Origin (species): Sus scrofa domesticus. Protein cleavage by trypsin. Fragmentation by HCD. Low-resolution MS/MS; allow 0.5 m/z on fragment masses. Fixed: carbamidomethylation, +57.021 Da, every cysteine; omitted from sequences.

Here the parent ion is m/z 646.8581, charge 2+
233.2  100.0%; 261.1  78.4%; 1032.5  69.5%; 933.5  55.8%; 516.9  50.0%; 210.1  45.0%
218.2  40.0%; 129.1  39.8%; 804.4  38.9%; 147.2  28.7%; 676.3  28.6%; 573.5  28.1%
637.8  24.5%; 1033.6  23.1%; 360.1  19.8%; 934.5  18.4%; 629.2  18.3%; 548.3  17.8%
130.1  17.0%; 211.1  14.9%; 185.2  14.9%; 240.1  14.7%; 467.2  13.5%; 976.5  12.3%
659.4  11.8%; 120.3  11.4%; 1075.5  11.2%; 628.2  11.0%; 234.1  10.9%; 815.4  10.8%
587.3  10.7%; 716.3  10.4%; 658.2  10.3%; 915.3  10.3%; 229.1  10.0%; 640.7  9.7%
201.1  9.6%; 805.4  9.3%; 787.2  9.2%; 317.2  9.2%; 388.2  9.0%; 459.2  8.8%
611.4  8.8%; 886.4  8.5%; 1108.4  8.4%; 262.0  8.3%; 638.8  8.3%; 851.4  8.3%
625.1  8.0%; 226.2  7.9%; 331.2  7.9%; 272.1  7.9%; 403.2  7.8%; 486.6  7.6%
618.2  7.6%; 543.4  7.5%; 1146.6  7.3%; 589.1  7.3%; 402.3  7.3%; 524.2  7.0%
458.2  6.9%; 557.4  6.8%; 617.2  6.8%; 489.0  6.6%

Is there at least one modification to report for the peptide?
No.

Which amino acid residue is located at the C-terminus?
Lysine (K).

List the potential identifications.
FLVEKQCAVAK (firm)

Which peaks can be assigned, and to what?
{"129.1": "y1-H2O", "147.2": "y1", "201.1": "y2-NH3", "218.2": "y2", "233.2": "a2", "261.1": "b2", "317.2": "y3", "360.1": "b3", "388.2": "y4", "403.2": "y7 2+", "458.2": "y8-H2O 2+", "467.2": "y8 2+", "489.0": "b8 2+", "516.9": "y9 2+", "548.3": "y5", "573.5": "y10 2+", "637.8": "precursor-H2O 2+", "676.3": "y6", "804.4": "y7", "805.4": "y7 M+1", "933.5": "y8", "934.5": "y8 M+1", "976.5": "b8", "1032.5": "y9", "1033.6": "y9 M+1", "1075.5": "b9", "1146.6": "b10"}

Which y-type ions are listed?
y1, y2, y3, y4, y5, y6, y7, y8, y9 and y10.

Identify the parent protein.
BAR/IMD domain-containing adapter protein 2 (BAIAP2, A0A8D1ZMC7), residues 196 to 206; it is shared, with other genes numbering 4.

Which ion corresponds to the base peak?
The peak at m/z 233.2 comes from a2, that is, the first 2 residues (FL), charge 1+, minus CO.

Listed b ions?
b2, b3, b8, b9 and b10.